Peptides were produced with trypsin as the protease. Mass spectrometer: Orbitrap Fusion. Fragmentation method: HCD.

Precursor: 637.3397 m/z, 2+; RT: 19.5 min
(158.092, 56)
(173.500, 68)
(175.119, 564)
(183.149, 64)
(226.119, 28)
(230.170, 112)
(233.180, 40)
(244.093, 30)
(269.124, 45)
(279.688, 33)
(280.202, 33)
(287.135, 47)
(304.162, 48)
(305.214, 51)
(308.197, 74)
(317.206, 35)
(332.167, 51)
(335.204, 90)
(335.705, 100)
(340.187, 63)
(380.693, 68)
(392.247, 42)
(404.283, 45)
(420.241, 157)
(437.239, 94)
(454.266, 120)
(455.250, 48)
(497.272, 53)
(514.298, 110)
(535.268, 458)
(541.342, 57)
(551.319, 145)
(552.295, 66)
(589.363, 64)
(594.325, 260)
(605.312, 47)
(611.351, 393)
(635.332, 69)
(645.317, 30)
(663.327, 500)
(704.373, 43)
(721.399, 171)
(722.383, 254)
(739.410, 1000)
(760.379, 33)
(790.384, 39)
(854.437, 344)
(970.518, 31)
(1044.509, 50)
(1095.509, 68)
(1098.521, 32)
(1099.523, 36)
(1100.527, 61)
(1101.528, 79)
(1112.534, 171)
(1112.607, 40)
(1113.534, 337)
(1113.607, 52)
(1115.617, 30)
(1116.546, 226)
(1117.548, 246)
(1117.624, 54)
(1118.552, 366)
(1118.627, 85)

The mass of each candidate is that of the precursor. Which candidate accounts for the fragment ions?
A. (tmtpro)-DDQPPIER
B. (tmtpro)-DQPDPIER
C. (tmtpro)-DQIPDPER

Option A, (tmtpro)-DDQPPIER. Ion types: b and y; matched: 11 for A, 7 for B and 5 for C.

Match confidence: 0.99
Peak labels:
739.410  y6
175.119  y1
663.327  b3
535.268  b2
611.351  y5
854.437  y7
594.325  y5-NH3
722.383  y6-NH3
721.399  y6-H2O
420.241  b1
514.298  y4
437.239  internal PPIE
308.197  internal PPI
635.332  a3
340.187  internal PIE
158.092  y1-NH3
497.272  y4-NH3
305.214  whole tag
304.162  y2
287.135  y2-NH3
392.247  a1
760.379  b4
970.518  b6
244.093  internal DQ
645.317  b3-H2O
226.119  internal QP